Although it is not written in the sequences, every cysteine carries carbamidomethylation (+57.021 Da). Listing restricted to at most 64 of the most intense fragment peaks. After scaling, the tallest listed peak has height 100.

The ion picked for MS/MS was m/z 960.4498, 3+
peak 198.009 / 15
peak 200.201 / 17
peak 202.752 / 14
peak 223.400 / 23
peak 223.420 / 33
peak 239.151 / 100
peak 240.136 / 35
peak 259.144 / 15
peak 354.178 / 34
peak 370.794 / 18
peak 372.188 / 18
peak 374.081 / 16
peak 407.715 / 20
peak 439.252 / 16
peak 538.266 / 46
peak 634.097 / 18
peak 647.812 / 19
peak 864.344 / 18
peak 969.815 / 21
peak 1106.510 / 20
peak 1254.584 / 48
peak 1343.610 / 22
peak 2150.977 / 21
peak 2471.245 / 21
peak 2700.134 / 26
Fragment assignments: y(5) (538.266) | y(12) (1343.610) | y(22)(2+) (1254.584) | b(3) (372.188) | b(2)-H2O (239.151) | b(2)-NH3 (240.136) | b(3)-H2O (354.178)
Top candidate: QKDPSLAVEYHMHADNMFARPPTSH
P(correct): 60%

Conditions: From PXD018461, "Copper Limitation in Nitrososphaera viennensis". The biological source of the sample is Nitrososphaera viennensis EN76. Conditions of this sample: strain: EN76; material: cells; treatment: copper limitation (TETA chelator); time: 13 days; extract: TRIzol protein extract. The protease used was trypsin. Acquired on Q Exactive Plus. These are deconvoluted peaks, so an ion of higher charge, the precursor included, can appear at its 1+ m/z.